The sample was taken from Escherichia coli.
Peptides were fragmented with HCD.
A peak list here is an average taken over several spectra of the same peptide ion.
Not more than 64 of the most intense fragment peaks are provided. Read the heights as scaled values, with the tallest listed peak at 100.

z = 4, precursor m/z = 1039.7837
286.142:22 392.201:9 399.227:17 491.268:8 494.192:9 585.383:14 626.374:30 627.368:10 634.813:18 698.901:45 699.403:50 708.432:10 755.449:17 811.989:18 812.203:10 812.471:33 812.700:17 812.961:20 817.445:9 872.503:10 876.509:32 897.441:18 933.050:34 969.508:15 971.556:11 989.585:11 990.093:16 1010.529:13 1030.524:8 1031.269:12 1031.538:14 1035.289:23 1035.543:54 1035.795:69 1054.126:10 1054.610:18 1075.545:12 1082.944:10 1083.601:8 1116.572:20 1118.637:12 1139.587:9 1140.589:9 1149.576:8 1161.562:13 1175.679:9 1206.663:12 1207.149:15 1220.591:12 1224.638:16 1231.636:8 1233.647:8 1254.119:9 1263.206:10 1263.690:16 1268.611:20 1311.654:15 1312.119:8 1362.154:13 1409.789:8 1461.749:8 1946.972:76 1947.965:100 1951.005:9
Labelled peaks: {"392.201": "y4", "491.268": "y5 +V", "1149.576": "y11", "1220.591": "y12 +A", "1461.749": "y14 +IQ", "1010.529": "y19++", "1254.119": "y23++", "1311.654": "y24++ +D", "1362.154": "y25++ +T", "1175.679": "b21++", "1030.524": "y10-H2O", "708.432": "b13-H2O++", "1035.289": "parent-H2O++++", "1035.543": "parent-NH3++++", "1035.795": "parent-NH3++++ iso1"}
What it could be:
#1 QPLEVVRDKLAAITDWTAENVHHAIQATADELEVGMGK, probability 0.60